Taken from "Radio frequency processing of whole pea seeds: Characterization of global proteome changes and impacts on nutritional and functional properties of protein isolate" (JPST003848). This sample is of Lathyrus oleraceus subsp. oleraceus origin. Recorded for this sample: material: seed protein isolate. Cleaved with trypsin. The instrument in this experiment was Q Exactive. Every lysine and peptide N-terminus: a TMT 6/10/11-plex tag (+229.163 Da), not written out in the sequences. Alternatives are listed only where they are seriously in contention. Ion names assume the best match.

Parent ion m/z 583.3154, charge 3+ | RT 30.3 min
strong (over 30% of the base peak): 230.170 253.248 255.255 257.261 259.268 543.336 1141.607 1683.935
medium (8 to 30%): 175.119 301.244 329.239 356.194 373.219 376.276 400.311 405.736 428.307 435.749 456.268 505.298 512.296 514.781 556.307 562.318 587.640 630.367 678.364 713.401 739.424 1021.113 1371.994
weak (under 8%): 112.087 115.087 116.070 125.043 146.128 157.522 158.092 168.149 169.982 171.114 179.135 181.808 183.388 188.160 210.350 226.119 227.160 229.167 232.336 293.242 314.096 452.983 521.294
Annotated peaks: {"175.119": "y1 +R", "373.219": "y3 +PT", "435.749": "y7^2", "329.239": "b1 +V", "428.307": "b2 +V", "543.336": "b3 +D", "630.367": "b4 +S", "158.092": "y1-17", "356.194": "y3-17", "512.296": "y4-17", "739.424": "y6-17", "1141.607": "y10-64", "713.401": "b5-64", "301.244": "a1", "400.311": "a2", "112.087": "immonium R-17", "230.170": "cleaved tag"}
Possible identities:
1. VVDSM[+15.9949]TNNLRPTR	firm
Chemical formula: C69[13C]4H127N22[15N]O24S
Calculated monoisotopic mass: 1746.9250 Da
Source protein: Pyruvate kinase (KIW84_064783, A0A9D5A6L6)
Taxon: Pisum sativum